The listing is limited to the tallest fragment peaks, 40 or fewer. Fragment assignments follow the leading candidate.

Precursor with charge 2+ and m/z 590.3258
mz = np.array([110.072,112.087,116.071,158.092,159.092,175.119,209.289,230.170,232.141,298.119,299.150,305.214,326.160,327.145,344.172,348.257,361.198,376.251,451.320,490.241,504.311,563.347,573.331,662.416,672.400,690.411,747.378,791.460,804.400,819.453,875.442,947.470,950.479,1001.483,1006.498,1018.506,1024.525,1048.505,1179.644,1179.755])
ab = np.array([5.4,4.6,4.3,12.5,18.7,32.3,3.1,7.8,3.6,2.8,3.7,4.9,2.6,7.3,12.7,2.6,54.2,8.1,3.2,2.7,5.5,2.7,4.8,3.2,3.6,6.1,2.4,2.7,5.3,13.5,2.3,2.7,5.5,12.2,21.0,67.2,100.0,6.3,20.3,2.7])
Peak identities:
* 361.198 = y2+
* 175.119 = y1+
* 1179.644 = p+
* 159.092 = immonium W
* 819.453 = b6+
* 344.172 = y2-NH3+
* 158.092 = y1-NH3+
* 376.251 = b1+
* 690.411 = b5+
* 504.311 = b3+
* 804.400 = y7+
* 305.214 = whole tag
* 573.331 = b4-H2O+
* 112.087 = immonium R-NH3
* 672.400 = b5-H2O+
* 662.416 = a5+
* 490.241 = y3+
* 791.460 = a6+
* 348.257 = a1+
* 747.378 = y6+
Proposed sequence: [+304.2071]-AGASVEWR
Chance of being right: 99%
Modifications: a TMTpro tag on the N-terminus
Precursor mass error: +0.2 ppm
Bond coverage: 6 of 7
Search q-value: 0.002
Source protein: Obscurin (OBSCN, Q5VST9)
Residues: 4005-4012
Stretches of unproven order: S4-V5

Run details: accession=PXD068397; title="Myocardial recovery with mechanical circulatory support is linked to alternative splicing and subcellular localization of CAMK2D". The sample was taken from Homo sapiens. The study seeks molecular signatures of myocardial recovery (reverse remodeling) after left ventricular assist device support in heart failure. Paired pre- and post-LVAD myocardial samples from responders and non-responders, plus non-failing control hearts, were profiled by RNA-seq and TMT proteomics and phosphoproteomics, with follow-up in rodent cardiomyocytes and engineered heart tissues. Proteins were proteolysed with trypsin. Measurements were performed with Q Exactive HF-X as the instrument. Peaks come from MaxQuant's processed lists, in which most multiply charged fragments are given as 1+.